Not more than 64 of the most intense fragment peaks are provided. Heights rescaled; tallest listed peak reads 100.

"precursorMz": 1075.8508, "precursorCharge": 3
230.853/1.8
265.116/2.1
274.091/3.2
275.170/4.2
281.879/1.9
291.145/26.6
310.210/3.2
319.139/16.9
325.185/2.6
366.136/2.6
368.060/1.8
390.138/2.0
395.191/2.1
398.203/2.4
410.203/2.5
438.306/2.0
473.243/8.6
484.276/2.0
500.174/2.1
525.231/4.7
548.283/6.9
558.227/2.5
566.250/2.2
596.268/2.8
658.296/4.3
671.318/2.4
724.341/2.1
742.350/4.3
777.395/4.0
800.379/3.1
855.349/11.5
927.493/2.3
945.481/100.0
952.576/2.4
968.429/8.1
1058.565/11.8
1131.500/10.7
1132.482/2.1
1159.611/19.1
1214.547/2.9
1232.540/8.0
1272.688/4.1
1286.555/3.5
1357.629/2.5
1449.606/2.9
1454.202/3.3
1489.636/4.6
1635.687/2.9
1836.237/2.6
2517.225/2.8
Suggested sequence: (+57.02)-NFPPSQDASGDLYTTSSQLTLPATQC(+57.02)LAGK
Chance of being right: 35%
Peak annotations: 945.481: y9, 291.145: a2, 1159.611: y11, 319.139: b2, 1058.565: y10, 473.243: y9²⁺, 548.283: y5, 525.231: int. PPSQD, 275.170: y3, 1272.688: y12, 777.395: y7, 1286.555: b12, 1454.202: y28²⁺, 1449.606: b13, 596.268: int. PPSQDA, 410.203: int. PPSQ, 671.318: int. PATQC(+57.02)L, 398.203: int. PATQ, 265.116: int. YT

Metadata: The sample was obtained from Homo sapiens. Sample details: material: cerebrospinal fluid. Protease: trypsin. The experiment used Q Exactive as its mass spectrometer. These are deconvoluted peaks, so an ion of higher charge, the precursor included, can appear at its 1+ m/z.